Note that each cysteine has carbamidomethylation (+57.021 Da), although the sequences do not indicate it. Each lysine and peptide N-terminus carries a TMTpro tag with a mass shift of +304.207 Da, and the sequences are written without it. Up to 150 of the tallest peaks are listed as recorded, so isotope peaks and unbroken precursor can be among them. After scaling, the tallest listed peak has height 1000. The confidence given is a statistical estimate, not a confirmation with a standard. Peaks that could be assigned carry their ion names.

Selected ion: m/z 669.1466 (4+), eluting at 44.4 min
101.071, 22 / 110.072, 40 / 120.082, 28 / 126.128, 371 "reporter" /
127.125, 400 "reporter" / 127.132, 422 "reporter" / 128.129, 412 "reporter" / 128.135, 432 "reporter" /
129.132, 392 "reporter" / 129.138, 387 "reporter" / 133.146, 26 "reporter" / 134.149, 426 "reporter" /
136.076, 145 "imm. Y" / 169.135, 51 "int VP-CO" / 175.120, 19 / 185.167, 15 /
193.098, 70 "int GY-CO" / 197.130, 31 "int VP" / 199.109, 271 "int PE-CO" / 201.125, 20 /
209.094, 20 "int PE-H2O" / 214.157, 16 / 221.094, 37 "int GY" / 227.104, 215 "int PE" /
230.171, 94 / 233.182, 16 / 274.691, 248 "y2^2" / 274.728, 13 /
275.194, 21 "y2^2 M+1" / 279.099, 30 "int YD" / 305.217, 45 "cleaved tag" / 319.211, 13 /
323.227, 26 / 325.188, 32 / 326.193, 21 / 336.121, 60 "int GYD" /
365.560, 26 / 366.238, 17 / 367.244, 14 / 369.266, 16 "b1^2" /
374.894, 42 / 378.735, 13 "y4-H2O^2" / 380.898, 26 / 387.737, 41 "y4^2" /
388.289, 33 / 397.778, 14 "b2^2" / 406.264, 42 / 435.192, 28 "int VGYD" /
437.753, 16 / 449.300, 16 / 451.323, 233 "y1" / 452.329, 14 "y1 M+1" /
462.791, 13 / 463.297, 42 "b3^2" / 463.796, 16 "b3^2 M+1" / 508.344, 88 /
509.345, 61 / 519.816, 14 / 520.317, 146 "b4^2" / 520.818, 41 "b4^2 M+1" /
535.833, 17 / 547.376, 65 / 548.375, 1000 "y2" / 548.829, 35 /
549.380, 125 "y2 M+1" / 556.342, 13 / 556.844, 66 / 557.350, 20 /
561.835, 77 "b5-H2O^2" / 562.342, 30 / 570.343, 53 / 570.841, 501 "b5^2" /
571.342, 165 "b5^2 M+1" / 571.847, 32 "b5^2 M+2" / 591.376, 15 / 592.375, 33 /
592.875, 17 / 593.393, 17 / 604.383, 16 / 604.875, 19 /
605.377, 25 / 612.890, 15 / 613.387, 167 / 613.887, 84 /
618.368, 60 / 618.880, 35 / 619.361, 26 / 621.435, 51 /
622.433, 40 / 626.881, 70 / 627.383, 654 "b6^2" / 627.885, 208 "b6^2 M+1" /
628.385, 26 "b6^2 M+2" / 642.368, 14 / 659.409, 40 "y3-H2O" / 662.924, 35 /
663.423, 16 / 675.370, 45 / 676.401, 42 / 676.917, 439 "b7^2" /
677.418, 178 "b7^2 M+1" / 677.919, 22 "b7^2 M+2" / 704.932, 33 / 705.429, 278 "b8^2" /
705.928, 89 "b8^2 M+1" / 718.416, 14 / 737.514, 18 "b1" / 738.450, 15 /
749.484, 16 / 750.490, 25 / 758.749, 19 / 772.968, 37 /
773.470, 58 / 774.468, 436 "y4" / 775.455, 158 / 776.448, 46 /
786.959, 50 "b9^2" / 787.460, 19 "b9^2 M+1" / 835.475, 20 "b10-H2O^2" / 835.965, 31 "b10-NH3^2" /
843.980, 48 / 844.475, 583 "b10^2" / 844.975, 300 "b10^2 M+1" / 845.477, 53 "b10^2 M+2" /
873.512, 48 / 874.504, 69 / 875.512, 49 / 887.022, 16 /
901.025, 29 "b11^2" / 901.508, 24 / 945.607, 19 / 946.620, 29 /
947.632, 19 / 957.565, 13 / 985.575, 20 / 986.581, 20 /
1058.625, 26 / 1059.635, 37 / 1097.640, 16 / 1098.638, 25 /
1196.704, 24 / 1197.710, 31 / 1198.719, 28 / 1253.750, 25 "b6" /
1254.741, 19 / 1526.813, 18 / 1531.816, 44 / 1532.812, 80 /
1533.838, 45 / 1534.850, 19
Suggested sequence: KGMNTLVGYDLVPEPK (99%)
Mods: only the fixed ones | Chemical formula: C103[13C]21H204N22[15N]6O33S | Mass error: +6.7 ppm | Share of listed intensity explained: 77% | Backbone bonds with an ion: 14 of 15 | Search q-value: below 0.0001 | Protein match: Cytochrome c oxidase subunit 5A, mitochondrial (Cox5a, P12787) | Location: 68-83 | Protein's organism: Mus musculus

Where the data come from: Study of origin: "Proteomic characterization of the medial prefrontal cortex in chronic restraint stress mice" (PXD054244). Sampled organism(s): Mus musculus. The digesting enzyme was trypsin. The mass spectrometer was Orbitrap Fusion Lumos.